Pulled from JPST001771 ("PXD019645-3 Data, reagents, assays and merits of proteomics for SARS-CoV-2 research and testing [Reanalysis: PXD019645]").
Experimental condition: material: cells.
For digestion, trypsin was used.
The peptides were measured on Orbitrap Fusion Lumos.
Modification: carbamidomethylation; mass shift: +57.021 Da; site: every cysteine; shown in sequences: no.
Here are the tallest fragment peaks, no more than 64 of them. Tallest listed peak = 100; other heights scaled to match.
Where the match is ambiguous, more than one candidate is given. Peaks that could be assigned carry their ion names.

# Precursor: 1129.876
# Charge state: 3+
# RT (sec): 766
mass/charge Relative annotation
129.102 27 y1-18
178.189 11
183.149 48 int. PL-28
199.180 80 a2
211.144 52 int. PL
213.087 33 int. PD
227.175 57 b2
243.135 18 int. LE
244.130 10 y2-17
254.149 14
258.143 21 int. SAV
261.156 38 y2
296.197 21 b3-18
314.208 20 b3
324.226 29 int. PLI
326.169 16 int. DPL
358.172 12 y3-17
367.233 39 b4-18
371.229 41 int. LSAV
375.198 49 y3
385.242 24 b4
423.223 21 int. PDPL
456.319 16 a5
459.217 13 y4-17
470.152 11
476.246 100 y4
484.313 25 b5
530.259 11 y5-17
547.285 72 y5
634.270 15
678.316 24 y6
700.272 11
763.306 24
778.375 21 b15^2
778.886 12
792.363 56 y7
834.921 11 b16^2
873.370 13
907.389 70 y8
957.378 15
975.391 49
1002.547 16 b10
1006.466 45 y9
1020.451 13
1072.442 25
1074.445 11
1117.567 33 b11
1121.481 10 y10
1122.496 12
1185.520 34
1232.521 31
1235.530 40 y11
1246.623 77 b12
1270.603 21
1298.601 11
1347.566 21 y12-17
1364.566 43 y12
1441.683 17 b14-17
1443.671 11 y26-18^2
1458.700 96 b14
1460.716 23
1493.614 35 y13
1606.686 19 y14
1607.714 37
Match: LLSAVSSTKDDEPDPLILEENDVDNMATNNK (99%)
Modified residues: none
Calculated monoisotopic mass: 3386.6035 Da
Matched intensity: 80%
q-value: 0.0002
Measured neutral mass: 3386.606 Da
Order not fixed by the main ion series: S6-D10, P13-D14, N30-K31